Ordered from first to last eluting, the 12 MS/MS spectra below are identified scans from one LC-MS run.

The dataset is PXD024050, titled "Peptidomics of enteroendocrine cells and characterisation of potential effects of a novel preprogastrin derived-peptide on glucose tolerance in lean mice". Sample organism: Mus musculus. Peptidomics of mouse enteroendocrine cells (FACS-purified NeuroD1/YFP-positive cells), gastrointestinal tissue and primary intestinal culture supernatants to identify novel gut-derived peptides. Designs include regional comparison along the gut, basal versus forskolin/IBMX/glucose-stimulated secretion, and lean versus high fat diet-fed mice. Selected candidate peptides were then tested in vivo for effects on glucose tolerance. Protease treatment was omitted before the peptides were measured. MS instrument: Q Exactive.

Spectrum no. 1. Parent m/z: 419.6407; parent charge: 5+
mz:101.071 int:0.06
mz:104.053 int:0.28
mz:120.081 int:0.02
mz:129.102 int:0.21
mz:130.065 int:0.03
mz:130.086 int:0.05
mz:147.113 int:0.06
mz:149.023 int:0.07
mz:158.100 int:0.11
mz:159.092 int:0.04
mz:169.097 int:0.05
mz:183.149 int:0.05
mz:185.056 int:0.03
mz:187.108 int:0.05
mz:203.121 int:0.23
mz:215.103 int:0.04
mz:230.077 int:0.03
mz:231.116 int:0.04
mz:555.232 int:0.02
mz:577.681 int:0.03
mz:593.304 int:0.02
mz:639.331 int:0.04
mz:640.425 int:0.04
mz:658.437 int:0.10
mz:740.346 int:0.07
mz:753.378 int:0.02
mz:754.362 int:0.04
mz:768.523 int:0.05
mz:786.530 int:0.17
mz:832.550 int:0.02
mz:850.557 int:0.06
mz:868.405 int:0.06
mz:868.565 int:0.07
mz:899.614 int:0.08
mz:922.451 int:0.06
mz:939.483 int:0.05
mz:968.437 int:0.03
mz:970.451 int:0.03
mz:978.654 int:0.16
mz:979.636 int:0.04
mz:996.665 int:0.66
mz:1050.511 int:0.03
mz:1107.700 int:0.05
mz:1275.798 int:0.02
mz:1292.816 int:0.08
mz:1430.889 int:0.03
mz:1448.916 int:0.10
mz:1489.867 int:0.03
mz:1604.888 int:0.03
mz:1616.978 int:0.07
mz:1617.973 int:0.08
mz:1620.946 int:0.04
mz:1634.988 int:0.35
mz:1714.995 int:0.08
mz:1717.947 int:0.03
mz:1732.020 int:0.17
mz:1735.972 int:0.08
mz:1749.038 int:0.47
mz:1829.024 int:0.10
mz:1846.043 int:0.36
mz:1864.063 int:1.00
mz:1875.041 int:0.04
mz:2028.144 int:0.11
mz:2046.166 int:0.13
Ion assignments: imm Q (101.071), imm M (104.053), y1-H2O (129.102), y1-NH3 (130.086), y1 (147.113), imm W (159.092), int PA (169.097), int VD-CO (187.108), a2 (203.121), int VD (215.103), int DN (230.077), b2 (231.116), y5 (658.437), y6 (786.530), y7 (899.614), b8 (970.451), y8-NH3 (979.636), y8 (996.665), y9-NH3 (1107.700), y11-NH3 (1275.798), y11 (1292.816), y12 (1448.916), y13-NH3 (1617.973), y13 (1634.988), y14-NH3 (1732.020), y14 (1749.038), y15-H2O (1846.043), y15 (1864.063)
Hits:
* MVDNWRPAQPLKNRKIK (99%)
Modifications: none; Calculated mass: 2093.1680 Da; Intensity explained: 72%; Precursor neutral mass: 2093.167 Da; Order not fixed by the main ion series: M1-V2, P7-A8, N13-I16

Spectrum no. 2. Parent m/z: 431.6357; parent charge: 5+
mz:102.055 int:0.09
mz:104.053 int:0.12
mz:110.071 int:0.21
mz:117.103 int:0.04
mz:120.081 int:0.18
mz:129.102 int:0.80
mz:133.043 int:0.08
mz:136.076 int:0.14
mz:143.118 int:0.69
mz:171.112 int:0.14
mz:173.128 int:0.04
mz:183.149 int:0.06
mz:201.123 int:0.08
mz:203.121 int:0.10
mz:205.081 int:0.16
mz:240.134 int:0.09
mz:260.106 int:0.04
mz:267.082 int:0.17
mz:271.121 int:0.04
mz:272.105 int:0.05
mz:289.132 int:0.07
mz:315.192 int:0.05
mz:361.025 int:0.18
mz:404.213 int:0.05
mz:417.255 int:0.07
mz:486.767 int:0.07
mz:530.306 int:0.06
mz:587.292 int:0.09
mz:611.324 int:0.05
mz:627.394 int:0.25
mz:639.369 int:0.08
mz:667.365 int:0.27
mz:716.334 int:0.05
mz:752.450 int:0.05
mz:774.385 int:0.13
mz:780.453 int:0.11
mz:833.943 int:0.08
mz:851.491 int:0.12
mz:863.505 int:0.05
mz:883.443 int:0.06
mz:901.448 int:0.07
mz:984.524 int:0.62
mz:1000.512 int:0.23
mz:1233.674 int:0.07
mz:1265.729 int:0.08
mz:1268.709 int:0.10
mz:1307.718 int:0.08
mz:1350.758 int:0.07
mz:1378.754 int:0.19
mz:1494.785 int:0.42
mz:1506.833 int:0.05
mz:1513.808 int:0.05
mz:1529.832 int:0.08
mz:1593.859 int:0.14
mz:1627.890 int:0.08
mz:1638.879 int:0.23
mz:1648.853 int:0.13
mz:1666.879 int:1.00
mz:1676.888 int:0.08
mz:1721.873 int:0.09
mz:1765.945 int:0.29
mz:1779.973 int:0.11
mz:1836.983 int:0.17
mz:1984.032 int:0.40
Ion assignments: imm E (102.055), imm H (110.071), imm C(cam) (133.043), imm Y (136.076), a2 (143.118), b2 (171.112), y2 (205.081), int PLYR (530.306), b6 (587.292), y5 (611.324), int PLYRH (667.365), y6 (774.385), int PLYRHI (780.453), y8 (984.524), y11 (1268.709), b17 (1836.983), y18 (1984.032)
Hits:
* AVC(cam)KAGAVEKGVPLYRHIAD (90%)
Modifications: carbamidomethylation on C3; Calculated mass: 2153.1415 Da; Intensity explained: 35%; Precursor neutral mass: 2153.142 Da; Order not fixed by the main ion series: A1-V2, C3-G6, A7-E9, K10-V12, P13-L14, R16-H17, A19-D20

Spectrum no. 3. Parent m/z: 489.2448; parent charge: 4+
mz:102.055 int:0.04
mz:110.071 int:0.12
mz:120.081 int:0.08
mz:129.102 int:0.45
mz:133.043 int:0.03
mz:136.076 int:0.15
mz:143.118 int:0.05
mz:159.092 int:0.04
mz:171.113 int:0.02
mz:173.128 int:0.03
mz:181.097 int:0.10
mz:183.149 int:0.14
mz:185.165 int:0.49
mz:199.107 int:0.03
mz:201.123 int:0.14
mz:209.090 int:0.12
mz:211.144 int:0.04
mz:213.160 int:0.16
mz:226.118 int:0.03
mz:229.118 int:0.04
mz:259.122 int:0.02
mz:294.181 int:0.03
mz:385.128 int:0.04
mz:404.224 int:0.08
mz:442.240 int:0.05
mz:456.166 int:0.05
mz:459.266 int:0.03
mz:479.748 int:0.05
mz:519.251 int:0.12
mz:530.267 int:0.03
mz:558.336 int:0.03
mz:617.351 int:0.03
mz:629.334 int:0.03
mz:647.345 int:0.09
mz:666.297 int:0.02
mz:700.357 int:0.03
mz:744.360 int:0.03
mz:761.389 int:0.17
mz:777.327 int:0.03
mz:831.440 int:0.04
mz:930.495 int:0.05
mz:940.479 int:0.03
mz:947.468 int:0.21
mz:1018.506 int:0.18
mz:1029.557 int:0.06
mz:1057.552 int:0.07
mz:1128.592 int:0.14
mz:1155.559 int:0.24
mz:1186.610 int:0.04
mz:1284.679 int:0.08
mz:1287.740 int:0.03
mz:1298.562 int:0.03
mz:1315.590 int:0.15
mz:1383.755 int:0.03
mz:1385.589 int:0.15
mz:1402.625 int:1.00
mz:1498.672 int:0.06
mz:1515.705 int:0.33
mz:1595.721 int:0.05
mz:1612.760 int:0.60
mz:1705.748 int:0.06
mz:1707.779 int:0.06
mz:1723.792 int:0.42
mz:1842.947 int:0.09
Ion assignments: imm E (102.055), imm H (110.071), imm C(cam) (133.043), imm W (159.092), int IS-CO (173.128), int PI-CO (183.149), a2 (185.165), int IS (201.123), int PI (211.144), b2 (213.160), int VE (229.118), int SC(cam)H (385.128), y3 (404.224), int SC(cam)HA (456.166), y4 (519.251), y5-H2O (629.334), y5 (647.345), int PISC(cam)HA (666.297), y6-NH3 (744.360), y6 (761.389), y7 (947.468), y8 (1018.506), y9 (1155.559), y10-NH3 (1298.562), y10 (1315.590), y11-NH3 (1385.589), y11 (1402.625), y12-NH3 (1498.672), y12 (1515.705), y13-NH3 (1595.721), y13 (1612.760), y14-H2O (1723.792)
Hits:
* LVEPISC(cam)HAWNKDRTQ (99%)
Modifications: carbamidomethylation on C7; Calculated mass: 1952.9527 Da; Intensity explained: 71%; Precursor neutral mass: 1952.950 Da; Order not fixed by the main ion series: L1-V2, R14-Q16

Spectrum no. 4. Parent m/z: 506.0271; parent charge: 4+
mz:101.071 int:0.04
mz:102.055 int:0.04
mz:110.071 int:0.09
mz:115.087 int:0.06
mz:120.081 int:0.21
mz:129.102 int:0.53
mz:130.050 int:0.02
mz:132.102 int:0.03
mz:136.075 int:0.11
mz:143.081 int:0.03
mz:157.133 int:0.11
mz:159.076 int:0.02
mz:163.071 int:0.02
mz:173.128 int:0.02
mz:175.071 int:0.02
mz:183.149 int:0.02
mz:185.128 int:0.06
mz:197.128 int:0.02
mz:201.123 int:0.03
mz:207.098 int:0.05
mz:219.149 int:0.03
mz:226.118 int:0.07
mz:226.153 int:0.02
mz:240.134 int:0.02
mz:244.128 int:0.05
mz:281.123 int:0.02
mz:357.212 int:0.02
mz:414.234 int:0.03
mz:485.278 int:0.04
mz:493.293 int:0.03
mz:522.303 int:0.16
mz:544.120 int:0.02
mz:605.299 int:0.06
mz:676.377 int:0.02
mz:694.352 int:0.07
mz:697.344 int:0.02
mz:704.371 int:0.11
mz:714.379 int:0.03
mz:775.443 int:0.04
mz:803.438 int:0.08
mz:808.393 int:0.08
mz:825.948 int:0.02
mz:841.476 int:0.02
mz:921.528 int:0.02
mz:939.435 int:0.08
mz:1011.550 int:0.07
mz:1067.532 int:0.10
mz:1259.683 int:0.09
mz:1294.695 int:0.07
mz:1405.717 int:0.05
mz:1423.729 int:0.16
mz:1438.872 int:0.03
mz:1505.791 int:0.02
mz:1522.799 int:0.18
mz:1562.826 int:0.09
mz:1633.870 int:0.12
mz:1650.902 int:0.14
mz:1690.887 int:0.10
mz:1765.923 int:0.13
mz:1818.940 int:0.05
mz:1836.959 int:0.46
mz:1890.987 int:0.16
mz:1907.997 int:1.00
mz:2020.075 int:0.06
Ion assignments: imm E (102.055), int AA-CO (115.087), imm Y (136.075), int AA (143.081), a2 (157.133), b2 (185.128), int DK (244.128), int KVE (357.212), int ADKV (414.234), y4 (522.303), y6 (694.352), y7 (808.393), y14++ (825.948), y8 (939.435), y9 (1067.532), y11 (1294.695), y12-H2O (1405.717), y12 (1423.729), y13-NH3 (1505.791), y13 (1522.799), y14-NH3 (1633.870), y14 (1650.902), y15 (1765.923), y16-H2O (1818.940), y16 (1836.959), y17-NH3 (1890.987), y17 (1907.997)
Hits:
* IAADKVEKVKMNGDLRAY (99%)
Modifications: none; Calculated mass: 2020.0775 Da; Intensity explained: 61%; Precursor neutral mass: 2020.079 Da; Order not fixed by the main ion series: K8-V9, G13-D14, L15-Y18

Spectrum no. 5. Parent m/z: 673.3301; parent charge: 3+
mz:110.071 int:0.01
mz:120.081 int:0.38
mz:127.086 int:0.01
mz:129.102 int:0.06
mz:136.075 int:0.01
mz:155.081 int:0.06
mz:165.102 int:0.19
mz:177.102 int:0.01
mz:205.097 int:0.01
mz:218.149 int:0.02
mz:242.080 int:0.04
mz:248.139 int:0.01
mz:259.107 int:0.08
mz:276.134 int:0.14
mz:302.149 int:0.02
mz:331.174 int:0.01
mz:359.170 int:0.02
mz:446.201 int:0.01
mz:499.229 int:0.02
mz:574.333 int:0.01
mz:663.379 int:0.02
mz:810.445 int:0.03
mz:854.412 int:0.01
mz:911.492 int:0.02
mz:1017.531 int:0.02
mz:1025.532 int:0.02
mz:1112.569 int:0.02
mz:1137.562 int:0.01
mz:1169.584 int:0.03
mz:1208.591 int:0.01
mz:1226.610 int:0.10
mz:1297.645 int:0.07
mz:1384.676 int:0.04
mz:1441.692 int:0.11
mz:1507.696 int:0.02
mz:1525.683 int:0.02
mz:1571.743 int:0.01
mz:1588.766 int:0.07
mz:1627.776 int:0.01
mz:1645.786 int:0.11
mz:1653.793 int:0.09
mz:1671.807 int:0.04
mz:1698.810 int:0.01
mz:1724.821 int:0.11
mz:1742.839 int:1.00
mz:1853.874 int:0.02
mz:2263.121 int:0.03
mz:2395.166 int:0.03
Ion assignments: imm F (120.081), int PG-CO (127.086), int PG (155.081), int GF-CO (177.102), int GF (205.097), y2 (218.149), a2 (248.139), b2-NH3 (259.107), b2 (276.134), int PGF (302.149), int PGFG (359.170), int PGFGS (446.201), y6 (663.379), y7 (810.445), y8 (911.492), y9 (1025.532), y10 (1112.569), y11 (1169.584), y12-H2O (1208.591), y12 (1226.610), y13 (1297.645), y14 (1384.676), y15 (1441.692), y16-NH3 (1571.743), y16 (1588.766), y17-H2O (1627.776), y17 (1645.786), y18-H2O (1724.821), y18 (1742.839), y19-NH3 (1853.874)
Hits:
* FQPGFGSAGGSNTFSRTTKA (99%)
Modifications: none; Calculated mass: 2016.9654 Da; Intensity explained: 80%; Precursor neutral mass: 2016.968 Da; Order not fixed by the main ion series: F1-Q2, S15-T18, K19-A20

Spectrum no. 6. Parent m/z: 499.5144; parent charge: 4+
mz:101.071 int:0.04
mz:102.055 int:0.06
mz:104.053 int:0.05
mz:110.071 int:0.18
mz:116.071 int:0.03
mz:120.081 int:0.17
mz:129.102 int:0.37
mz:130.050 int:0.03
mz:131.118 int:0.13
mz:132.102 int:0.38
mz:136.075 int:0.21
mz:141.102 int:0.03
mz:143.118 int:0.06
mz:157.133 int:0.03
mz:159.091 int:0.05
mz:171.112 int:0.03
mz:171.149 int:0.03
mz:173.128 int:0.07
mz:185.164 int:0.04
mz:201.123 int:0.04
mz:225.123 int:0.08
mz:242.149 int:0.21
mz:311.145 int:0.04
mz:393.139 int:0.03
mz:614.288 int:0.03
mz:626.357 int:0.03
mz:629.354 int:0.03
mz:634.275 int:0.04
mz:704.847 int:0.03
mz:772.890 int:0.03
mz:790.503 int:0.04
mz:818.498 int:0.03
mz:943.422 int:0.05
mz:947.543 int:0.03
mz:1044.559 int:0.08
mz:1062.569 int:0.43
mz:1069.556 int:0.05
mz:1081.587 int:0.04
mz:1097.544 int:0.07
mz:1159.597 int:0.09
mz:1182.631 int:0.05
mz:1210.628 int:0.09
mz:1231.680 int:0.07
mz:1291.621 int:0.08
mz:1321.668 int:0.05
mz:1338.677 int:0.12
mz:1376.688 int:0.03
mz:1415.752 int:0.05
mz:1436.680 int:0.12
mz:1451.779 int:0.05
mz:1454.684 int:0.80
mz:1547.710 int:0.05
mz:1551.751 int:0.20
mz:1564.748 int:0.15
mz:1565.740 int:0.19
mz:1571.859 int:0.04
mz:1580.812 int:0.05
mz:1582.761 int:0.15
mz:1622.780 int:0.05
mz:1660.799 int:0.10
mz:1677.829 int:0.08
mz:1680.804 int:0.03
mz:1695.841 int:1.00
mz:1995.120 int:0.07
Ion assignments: imm Q (101.071), imm E (102.055), imm H (110.071), y1 (132.102), imm Y (136.075), b2-NH3 (225.123), b2 (242.149), int YND (393.139), b5 (634.275), b11-NH3 (1321.668), b11 (1338.677), b12 (1451.779), b13 (1580.812), b14-H2O (1677.829), b14 (1695.841)
Hits:
* LQYNDPKRVSHIEDPAL (90%)
Modifications: none; Calculated mass: 1994.0221 Da; Intensity explained: 36%; Precursor neutral mass: 1994.028 Da; Order not fixed by the main ion series: L1-Q2, Y3-D5, P6-H11, P15-A16

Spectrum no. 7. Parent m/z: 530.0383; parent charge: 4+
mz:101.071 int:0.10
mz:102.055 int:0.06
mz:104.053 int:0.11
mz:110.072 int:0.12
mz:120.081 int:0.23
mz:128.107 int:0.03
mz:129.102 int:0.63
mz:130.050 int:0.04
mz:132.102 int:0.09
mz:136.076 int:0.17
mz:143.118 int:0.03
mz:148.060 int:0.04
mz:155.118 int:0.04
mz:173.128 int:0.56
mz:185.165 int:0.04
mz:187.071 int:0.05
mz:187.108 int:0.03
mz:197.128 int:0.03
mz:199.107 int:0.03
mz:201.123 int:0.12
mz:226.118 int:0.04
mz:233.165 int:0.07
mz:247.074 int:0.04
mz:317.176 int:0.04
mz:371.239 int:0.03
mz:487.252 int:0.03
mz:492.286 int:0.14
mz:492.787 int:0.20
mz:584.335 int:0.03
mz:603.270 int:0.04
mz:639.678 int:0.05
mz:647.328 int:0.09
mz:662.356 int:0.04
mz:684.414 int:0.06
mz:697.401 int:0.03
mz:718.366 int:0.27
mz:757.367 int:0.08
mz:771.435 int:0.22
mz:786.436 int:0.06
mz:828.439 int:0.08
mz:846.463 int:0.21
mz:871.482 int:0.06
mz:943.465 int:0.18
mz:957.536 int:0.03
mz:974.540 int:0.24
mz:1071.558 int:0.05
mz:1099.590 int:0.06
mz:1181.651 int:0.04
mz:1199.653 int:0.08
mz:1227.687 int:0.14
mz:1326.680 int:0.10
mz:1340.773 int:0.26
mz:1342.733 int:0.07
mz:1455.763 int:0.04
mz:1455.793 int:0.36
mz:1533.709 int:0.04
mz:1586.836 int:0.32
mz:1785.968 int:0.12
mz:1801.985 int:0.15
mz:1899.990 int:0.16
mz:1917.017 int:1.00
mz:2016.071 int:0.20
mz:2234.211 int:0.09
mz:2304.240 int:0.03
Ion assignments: imm Q (101.071), imm M (104.053), a2 (173.128), b2 (201.123), y2-NH3 (247.074), y16+++ (639.678), y5 (647.328), y6 (718.366), y7 (846.463), y8-NH3 (957.536), y15 (1801.985), y16-NH3 (1899.990), y16 (1917.017), y17 (2016.071)
Hits:
* TVDQIRAIMDKKANIRNM (90%)
Modifications: none; Calculated mass: 2116.1245 Da; Intensity explained: 38%; Precursor neutral mass: 2116.124 Da; Order not fixed by the main ion series: Q4-K11, N14-M18

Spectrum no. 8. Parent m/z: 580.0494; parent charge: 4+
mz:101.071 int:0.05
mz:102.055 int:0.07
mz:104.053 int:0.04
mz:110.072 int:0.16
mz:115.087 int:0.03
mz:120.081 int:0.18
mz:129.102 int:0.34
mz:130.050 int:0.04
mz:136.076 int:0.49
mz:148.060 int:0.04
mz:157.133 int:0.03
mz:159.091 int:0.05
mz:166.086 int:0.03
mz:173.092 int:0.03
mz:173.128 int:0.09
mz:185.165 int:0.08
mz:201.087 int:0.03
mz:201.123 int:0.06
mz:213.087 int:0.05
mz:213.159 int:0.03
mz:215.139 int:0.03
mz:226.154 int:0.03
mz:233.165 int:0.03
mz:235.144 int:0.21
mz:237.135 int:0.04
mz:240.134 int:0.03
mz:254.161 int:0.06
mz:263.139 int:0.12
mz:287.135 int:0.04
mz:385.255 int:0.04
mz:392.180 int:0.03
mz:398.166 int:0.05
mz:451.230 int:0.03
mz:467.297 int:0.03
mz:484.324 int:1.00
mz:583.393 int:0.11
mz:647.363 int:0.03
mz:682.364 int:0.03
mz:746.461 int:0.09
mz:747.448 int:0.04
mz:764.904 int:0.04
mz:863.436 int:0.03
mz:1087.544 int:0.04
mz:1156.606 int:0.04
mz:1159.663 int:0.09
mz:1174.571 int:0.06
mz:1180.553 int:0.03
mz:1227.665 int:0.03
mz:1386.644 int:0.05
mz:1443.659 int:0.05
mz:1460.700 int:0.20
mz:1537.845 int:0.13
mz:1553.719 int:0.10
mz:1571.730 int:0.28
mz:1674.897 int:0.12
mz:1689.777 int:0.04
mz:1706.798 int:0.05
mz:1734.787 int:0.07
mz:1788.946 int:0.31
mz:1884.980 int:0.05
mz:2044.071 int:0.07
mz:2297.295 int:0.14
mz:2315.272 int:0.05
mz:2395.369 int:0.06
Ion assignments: imm Q (101.071), imm E (102.055), imm H (110.072), imm Y (136.076), int LS-CO (173.128), int LS (201.123), int PD (213.087), y2-H2O (213.159), a2 (235.144), int PR (254.161), b2 (263.139), b3 (392.180), int PDGQ (398.166), y4-NH3 (467.297), y4 (484.324), y5 (583.393), y6 (746.461), b9 (1087.544), b10 (1174.571), b12 (1386.644), b13 (1443.659), b14-H2O (1553.719), b14 (1571.730), a15 (1706.798), b15 (1734.787)
Hits:
* VYETTDKHLSPDGQYVPRIV (90%)
Modifications: none; Calculated mass: 2316.1750 Da; Intensity explained: 56%; Precursor neutral mass: 2316.168 Da; Order not fixed by the main ion series: V1-Y2, T4-L9, P11-D12, P17-V20

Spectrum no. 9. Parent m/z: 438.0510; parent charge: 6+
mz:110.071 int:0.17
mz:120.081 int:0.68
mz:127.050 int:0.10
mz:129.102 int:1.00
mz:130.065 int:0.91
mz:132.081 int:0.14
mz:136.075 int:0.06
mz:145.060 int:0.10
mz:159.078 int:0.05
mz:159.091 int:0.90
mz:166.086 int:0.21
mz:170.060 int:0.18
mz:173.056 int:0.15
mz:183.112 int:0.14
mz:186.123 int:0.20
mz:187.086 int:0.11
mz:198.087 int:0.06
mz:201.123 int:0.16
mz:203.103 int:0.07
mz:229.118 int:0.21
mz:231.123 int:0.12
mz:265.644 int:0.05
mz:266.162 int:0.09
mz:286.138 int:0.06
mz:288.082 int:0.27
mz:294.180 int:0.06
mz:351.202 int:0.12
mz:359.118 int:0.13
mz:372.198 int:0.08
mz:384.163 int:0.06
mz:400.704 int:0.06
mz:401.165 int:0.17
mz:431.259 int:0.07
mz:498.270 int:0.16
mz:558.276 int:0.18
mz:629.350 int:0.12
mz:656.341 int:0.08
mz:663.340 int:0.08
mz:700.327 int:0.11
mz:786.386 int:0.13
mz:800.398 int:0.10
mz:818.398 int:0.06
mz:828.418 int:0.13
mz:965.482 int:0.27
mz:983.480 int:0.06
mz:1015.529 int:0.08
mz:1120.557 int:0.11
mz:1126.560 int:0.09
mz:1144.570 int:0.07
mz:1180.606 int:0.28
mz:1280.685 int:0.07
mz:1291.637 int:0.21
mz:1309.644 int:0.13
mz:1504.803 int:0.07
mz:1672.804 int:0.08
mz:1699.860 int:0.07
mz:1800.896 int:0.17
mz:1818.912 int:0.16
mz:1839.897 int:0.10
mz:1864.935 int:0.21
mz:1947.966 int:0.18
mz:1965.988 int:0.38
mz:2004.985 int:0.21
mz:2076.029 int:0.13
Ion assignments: imm H (110.071), imm F (120.081), int DG-CO (145.060), imm W (159.091), y1 (166.086), int DG (173.056), int GK (186.123), a2 (201.123), b2 (229.118), int KH (266.162), b3 (286.138), int DGD (288.082), y2 (294.180), y3 (351.202), int DGDA (359.118), int TNR (372.198), b4 (401.165), y4 (498.270), int WTNR (558.276), y6 (700.327), y7 (828.418), y8 (965.482), y10 (1180.606), y11-H2O (1291.637), y11 (1309.644), y15 (1864.935), y16-H2O (1947.966), y16 (1965.988)
Hits:
* LDGDAWTNRWVESKHKSDFGKF (99%)
Modifications: none; Calculated mass: 2622.2615 Da; Intensity explained: 53%; Precursor neutral mass: 2622.262 Da; Order not fixed by the main ion series: L1-D2, A5-W6, N8-V11, S13-K14, S17-D18

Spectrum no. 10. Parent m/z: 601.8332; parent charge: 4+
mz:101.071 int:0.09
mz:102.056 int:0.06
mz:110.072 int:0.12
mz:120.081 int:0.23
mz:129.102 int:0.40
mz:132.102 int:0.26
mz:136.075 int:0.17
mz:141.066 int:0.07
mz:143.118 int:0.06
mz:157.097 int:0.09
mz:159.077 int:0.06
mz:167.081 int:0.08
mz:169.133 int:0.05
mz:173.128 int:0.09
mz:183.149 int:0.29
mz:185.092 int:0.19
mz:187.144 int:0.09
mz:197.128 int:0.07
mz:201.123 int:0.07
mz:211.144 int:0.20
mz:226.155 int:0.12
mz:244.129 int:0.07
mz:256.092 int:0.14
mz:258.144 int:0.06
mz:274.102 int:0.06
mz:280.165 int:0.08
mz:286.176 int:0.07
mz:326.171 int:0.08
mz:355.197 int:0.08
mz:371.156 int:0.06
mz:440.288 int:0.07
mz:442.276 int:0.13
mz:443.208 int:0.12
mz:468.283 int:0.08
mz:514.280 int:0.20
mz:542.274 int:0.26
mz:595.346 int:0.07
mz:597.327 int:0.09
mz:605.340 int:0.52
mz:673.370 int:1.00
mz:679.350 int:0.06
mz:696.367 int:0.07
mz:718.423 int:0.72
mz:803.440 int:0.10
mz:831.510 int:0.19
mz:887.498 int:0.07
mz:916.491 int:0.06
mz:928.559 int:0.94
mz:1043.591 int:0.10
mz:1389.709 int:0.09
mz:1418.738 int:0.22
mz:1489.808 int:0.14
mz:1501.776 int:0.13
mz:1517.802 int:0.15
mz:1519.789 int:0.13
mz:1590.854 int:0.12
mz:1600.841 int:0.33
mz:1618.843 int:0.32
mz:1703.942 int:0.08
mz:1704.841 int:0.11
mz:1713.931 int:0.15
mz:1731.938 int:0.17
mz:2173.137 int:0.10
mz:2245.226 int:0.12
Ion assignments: imm Q (101.071), imm E (102.056), imm H (110.072), y1 (132.102), a2 (157.097), b2-H2O (167.081), b2 (185.092), int GSV (244.129), int SLG (258.144), b3-H2O (280.165), b4 (355.197), a5 (440.288), int PKGC(cam) (443.208), b5 (468.283), int PKGC(cam)V (542.274), precursor-H2O++++ (597.327), y6 (673.370), y8 (887.498), b14 (1418.738), a15 (1489.808), b15 (1517.802), a16 (1590.854), b16-H2O (1600.841), b16 (1618.843), a17 (1703.942), b17-H2O (1713.931), b17 (1731.938)
Hits:
* PSLGLQGSVNHKEAVTIPKGC(cam)VL (90%)
Modifications: carbamidomethylation on C21; Calculated mass: 2403.2944 Da; Intensity explained: 42%; Precursor neutral mass: 2403.304 Da; Order not fixed by the main ion series: P1-S2, L3-G4, Q6-A14, P18-V22

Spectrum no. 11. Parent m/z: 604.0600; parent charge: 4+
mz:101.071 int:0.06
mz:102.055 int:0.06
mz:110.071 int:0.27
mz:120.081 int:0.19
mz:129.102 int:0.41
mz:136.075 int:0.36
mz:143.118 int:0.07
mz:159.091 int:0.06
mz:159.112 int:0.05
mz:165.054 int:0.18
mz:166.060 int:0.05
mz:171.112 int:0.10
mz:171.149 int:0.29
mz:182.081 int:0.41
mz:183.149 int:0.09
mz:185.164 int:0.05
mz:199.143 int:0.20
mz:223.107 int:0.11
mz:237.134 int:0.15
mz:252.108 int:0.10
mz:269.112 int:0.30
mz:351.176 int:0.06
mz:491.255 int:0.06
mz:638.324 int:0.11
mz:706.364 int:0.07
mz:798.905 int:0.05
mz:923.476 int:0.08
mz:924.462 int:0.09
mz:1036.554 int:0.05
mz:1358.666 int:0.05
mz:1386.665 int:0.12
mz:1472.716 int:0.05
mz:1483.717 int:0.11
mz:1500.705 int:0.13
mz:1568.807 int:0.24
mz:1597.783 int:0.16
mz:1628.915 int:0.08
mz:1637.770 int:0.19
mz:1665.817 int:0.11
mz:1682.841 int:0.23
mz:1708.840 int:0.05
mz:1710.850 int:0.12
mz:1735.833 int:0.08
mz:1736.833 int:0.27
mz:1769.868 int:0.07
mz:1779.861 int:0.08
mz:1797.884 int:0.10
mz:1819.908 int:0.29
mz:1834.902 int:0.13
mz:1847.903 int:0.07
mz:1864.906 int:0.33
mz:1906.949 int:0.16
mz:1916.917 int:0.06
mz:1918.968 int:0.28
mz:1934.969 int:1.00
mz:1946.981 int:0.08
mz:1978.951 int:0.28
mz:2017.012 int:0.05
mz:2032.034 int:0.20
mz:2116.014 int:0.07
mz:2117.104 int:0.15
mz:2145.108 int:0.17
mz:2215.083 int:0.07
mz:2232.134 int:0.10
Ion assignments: imm Q (101.071), imm E (102.055), imm H (110.071), imm Y (136.075), imm W (159.091), a2 (171.149), y1 (182.081), b2 (199.143), int VH (237.134), int HN (252.108), y2 (269.112), int VHN (351.176), y14 (1864.906), b15 (1934.969), y15 (1978.951), b16 (2032.034), y16 (2116.014), a17 (2117.104), b17 (2145.108), y17 (2215.083), b18 (2232.134)
Hits:
* VVVHNPSRPWWERYQPISY (90%)
Modifications: none; Calculated mass: 2412.2127 Da; Intensity explained: 47%; Precursor neutral mass: 2412.211 Da; Order not fixed by the main ion series: P6-Q15

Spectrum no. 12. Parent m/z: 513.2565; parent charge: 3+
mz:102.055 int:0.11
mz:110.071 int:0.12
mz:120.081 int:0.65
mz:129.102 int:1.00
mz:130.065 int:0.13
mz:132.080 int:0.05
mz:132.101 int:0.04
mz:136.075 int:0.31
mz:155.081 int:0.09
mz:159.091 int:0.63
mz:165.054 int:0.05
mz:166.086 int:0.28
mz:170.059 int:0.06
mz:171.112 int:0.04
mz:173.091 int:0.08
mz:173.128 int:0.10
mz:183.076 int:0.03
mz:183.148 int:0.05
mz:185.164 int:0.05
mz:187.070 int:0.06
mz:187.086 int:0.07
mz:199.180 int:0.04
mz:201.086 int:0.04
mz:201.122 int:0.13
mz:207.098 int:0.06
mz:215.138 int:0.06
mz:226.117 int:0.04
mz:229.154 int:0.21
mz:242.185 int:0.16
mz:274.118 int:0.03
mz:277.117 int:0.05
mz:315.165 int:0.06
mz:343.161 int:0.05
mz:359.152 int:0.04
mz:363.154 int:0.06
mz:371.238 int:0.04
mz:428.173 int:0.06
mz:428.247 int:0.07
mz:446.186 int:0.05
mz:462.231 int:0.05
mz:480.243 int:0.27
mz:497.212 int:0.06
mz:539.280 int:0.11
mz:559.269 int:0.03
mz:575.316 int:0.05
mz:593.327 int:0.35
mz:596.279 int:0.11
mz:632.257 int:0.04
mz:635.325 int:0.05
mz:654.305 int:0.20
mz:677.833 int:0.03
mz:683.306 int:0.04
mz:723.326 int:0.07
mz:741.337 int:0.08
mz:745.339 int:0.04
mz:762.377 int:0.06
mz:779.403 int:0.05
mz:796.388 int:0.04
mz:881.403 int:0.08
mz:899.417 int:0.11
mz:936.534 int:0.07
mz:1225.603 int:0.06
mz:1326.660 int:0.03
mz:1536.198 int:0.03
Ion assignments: a1 (102.055), imm F (120.081), imm W (159.091), y1 (166.086), a2 (173.091), b2-H2O (183.076), int GE (187.070), b2 (201.086), int LK (242.185), int SW (274.118), y2-H2O (277.117), int KGE (315.165), int KDD (359.152), int ALKD (428.247), int KDDS (446.186), y4-H2O (462.231), y4 (480.243), b5-H2O (539.280), y5-H2O (575.316), y5 (593.327), b6-H2O (654.305), b12-H2O++ (677.833), b7-H2O (741.337), y6-NH3 (762.377), y6 (779.403)
Hits:
* EALKDDSWLKGEF (90%)
Modifications: none; Calculated mass: 1536.7460 Da; Intensity explained: 49%; Precursor neutral mass: 1536.748 Da; Order not fixed by the main ion series: E1-A2, L3-S7, K10-E12